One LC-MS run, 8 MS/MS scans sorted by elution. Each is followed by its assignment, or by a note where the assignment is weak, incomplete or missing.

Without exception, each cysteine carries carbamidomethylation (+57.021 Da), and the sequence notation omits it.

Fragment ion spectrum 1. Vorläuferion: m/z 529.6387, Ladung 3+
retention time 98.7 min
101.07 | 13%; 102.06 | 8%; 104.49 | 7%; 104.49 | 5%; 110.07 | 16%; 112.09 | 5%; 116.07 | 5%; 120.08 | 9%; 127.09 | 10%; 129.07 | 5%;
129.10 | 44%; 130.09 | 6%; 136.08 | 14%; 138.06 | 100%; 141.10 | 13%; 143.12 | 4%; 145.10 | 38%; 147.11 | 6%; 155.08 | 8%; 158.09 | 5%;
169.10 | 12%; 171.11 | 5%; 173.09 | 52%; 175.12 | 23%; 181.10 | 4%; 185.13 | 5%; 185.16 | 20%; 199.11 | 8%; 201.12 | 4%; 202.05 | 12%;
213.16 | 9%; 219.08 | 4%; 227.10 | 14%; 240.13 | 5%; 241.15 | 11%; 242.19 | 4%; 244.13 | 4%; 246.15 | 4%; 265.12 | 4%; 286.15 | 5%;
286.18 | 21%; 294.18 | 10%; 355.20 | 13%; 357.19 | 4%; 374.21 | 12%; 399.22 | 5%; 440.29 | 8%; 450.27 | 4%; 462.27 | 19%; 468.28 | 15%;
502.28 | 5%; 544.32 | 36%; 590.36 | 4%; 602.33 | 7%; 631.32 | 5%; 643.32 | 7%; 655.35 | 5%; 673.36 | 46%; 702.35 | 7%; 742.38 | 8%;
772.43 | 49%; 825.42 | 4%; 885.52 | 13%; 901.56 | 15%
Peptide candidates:
1. AM[Oxidation]PEKIPTLKPAFK, probability 0.75
2. another sequence or form, probability 0.25
Peak identities:
101.07 | 13% = n/a; 102.06 | 8% = imm. E; 104.49 | 7% = n/a; 104.49 | 5% = n/a; 110.07 | 16% = n/a; 112.09 | 5% = n/a; 116.07 | 5% = n/a; 120.08 | 9% = imm. F; 127.09 | 10% = n/a; 129.07 | 5% = n/a;
129.10 | 44% = y1-H2O; 130.09 | 6% = y1-NH3; 136.08 | 14% = n/a; 138.06 | 100% = n/a; 141.10 | 13% = n/a; 143.12 | 4% = n/a; 145.10 | 38% = n/a; 147.11 | 6% = y1; 155.08 | 8% = b2-CH4SO; 158.09 | 5% = n/a;
169.10 | 12% = n/a; 171.11 | 5% = n/a; 173.09 | 52% = n/a; 175.12 | 23% = n/a; 181.10 | 4% = n/a; 185.13 | 5% = n/a; 185.16 | 20% = n/a; 199.11 | 8% = n/a; 201.12 | 4% = n/a; 202.05 | 12% = n/a;
213.16 | 9% = n/a; 219.08 | 4% = b2; 227.10 | 14% = n/a; 240.13 | 5% = n/a; 241.15 | 11% = n/a; 242.19 | 4% = n/a; 244.13 | 4% = n/a; 246.15 | 4% = n/a; 265.12 | 4% = n/a; 286.15 | 5% = n/a;
286.18 | 21% = n/a; 294.18 | 10% = y2; 355.20 | 13% = n/a; 357.19 | 4% = n/a; 374.21 | 12% = n/a; 399.22 | 5% = n/a; 440.29 | 8% = n/a; 450.27 | 4% = n/a; 462.27 | 19% = y4; 468.28 | 15% = n/a;
502.28 | 5% = n/a; 544.32 | 36% = n/a; 590.36 | 4% = y5; 602.33 | 7% = n/a; 631.32 | 5% = n/a; 643.32 | 7% = n/a; 655.35 | 5% = n/a; 673.36 | 46% = n/a; 702.35 | 7% = n/a; 742.38 | 8% = n/a;
772.43 | 49% = n/a; 825.42 | 4% = n/a; 885.52 | 13% = n/a; 901.56 | 15% = y8
Likely co-fragmented peptide: TAIVEGLAQR [z=2] - b2 (173.09); y1 (175.12); b3 (286.18); y3 (374.21); y5 (544.32); y6 (673.36); y7 (772.43); y8 (885.52)

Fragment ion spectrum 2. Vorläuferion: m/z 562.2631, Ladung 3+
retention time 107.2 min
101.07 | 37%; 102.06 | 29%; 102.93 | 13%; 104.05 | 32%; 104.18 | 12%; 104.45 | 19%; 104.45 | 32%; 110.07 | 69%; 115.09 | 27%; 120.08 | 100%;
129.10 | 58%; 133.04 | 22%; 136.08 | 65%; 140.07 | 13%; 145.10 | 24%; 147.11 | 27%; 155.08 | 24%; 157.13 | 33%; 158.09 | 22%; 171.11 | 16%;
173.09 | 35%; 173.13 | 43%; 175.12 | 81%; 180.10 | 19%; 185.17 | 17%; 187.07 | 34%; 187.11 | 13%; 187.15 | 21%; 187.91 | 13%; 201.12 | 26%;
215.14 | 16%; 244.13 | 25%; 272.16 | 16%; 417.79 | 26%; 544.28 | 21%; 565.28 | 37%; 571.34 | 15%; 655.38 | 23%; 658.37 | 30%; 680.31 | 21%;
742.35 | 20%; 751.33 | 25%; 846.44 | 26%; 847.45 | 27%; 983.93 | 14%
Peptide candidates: no confident match

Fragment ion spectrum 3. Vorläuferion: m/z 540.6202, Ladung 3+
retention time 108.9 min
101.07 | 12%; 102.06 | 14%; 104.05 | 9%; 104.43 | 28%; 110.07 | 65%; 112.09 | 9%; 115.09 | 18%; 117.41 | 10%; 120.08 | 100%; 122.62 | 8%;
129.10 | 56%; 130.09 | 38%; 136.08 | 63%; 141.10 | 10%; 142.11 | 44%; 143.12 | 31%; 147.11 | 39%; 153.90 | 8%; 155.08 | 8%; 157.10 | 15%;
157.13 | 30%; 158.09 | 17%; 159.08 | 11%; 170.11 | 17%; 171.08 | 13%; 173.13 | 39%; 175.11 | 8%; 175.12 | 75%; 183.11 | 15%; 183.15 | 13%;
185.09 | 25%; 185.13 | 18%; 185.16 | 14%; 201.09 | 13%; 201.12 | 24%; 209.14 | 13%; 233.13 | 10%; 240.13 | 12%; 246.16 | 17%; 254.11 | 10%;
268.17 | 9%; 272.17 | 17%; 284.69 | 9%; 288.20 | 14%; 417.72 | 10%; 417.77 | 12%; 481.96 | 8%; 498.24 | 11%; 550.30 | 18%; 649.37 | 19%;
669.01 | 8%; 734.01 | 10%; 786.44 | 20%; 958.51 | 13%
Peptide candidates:
1. ISTTTGTTAHVFLDR, probability 0.90
Bonds covered: 5 of 14
Peak identities:
101.07 | 12% = n/a; 102.06 | 14% = n/a; 104.05 | 9% = n/a; 104.43 | 28% = n/a; 110.07 | 65% = imm. H; 112.09 | 9% = imm. R-NH3; 115.09 | 18% = n/a; 117.41 | 10% = n/a; 120.08 | 100% = imm. F; 122.62 | 8% = n/a;
129.10 | 56% = n/a; 130.09 | 38% = n/a; 136.08 | 63% = n/a; 141.10 | 10% = n/a; 142.11 | 44% = n/a; 143.12 | 31% = n/a; 147.11 | 39% = n/a; 153.90 | 8% = n/a; 155.08 | 8% = n/a; 157.10 | 15% = n/a;
157.13 | 30% = n/a; 158.09 | 17% = y1-NH3; 159.08 | 11% = n/a; 170.11 | 17% = n/a; 171.08 | 13% = n/a; 173.13 | 39% = a2; 175.11 | 8% = n/a; 175.12 | 75% = y1; 183.11 | 15% = b2-H2O; 183.15 | 13% = n/a;
185.09 | 25% = n/a; 185.13 | 18% = n/a; 185.16 | 14% = n/a; 201.09 | 13% = n/a; 201.12 | 24% = b2; 209.14 | 13% = n/a; 233.13 | 10% = n/a; 240.13 | 12% = n/a; 246.16 | 17% = n/a; 254.11 | 10% = n/a;
268.17 | 9% = n/a; 272.17 | 17% = n/a; 284.69 | 9% = n/a; 288.20 | 14% = n/a; 417.72 | 10% = n/a; 417.77 | 12% = n/a; 481.96 | 8% = n/a; 498.24 | 11% = n/a; 550.30 | 18% = y4; 649.37 | 19% = y5;
669.01 | 8% = n/a; 734.01 | 10% = n/a; 786.44 | 20% = n/a; 958.51 | 13% = y8

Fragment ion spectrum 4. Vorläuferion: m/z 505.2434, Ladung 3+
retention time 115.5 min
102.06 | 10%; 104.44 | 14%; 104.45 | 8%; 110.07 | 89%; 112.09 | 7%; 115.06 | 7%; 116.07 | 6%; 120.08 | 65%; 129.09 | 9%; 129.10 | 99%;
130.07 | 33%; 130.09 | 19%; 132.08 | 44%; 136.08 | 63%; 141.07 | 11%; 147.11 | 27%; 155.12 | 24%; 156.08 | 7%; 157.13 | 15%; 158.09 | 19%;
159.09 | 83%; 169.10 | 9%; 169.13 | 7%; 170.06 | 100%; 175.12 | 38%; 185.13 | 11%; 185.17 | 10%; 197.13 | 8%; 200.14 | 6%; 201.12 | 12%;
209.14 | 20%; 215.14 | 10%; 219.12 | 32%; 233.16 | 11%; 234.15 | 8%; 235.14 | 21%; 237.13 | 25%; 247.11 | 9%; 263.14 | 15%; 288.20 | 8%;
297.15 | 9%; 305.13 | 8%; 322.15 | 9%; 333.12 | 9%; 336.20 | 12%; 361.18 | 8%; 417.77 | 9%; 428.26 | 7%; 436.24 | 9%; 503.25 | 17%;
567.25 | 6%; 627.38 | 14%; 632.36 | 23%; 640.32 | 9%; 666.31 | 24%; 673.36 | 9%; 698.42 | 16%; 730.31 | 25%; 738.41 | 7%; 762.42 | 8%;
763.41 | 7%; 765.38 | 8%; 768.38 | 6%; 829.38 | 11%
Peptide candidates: no confident match

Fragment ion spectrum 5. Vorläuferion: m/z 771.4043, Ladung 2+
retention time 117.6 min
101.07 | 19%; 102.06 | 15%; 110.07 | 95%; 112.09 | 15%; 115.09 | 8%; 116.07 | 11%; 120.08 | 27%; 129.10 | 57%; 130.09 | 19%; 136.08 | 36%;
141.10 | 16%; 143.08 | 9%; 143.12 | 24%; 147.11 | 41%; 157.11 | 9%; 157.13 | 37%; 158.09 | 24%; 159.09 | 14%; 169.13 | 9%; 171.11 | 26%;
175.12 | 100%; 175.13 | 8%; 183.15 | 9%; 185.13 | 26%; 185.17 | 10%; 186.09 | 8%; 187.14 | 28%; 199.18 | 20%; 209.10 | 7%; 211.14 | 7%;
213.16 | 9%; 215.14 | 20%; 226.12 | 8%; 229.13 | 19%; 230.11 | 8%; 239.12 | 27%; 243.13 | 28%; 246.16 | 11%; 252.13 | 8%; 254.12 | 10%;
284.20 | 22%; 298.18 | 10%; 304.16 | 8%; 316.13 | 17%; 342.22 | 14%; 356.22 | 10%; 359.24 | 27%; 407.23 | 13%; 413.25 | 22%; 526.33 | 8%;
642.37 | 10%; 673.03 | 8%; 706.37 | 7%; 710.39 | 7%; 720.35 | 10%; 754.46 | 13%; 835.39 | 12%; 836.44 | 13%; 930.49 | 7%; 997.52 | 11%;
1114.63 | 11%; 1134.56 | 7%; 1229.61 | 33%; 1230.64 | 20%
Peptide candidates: unassigned

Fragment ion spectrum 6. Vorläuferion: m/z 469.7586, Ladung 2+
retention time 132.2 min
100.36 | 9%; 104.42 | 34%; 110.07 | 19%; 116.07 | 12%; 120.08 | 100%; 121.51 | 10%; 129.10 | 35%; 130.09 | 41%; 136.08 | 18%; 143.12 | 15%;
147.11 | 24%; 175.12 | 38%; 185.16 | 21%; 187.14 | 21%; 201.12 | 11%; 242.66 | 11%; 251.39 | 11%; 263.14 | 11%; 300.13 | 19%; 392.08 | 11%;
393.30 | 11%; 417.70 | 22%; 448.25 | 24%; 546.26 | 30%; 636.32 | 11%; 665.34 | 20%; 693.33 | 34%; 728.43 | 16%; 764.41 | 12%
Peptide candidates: no reliable match

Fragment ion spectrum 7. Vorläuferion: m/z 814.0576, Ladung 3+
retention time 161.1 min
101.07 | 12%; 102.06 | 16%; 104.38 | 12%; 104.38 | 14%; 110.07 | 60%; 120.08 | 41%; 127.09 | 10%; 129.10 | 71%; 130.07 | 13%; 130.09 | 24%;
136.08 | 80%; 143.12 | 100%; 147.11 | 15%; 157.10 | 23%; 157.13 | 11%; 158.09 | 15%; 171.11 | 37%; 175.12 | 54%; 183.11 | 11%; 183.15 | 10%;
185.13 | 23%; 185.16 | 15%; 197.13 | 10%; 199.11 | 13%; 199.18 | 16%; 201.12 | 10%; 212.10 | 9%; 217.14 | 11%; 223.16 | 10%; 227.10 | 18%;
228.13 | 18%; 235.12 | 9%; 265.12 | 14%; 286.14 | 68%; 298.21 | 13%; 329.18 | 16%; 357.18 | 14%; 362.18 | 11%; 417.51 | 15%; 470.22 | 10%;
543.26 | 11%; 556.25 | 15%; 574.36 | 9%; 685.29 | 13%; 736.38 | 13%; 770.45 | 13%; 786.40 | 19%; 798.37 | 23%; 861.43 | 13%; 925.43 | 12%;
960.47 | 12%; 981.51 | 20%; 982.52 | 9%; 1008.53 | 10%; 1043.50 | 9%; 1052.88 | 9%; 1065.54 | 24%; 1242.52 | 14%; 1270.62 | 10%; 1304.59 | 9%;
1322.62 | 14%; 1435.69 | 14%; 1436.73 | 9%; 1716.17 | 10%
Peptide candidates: none found

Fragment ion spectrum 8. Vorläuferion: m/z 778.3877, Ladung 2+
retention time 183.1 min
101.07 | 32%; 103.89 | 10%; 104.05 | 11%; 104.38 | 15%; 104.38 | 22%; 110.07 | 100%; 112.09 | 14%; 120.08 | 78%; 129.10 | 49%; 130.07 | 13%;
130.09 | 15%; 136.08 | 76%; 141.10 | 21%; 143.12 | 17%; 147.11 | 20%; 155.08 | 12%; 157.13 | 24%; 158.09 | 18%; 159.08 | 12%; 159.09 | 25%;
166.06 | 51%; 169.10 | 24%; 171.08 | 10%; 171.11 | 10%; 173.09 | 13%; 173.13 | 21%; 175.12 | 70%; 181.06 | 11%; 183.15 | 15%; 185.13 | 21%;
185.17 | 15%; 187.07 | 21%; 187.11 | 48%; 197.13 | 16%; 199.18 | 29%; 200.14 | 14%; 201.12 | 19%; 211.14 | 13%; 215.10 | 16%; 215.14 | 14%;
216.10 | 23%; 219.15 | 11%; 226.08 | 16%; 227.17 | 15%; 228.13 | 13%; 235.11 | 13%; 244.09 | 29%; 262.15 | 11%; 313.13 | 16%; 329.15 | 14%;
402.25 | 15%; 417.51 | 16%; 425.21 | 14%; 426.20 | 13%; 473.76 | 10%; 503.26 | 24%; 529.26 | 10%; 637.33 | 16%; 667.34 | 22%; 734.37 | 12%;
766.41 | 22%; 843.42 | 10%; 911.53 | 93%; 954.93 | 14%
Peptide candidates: no confident match

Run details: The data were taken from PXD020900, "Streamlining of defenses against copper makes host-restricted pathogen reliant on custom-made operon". Source species: Bordetella bronchiseptica. For digestion, trypsin was used. Measured on Q Exactive.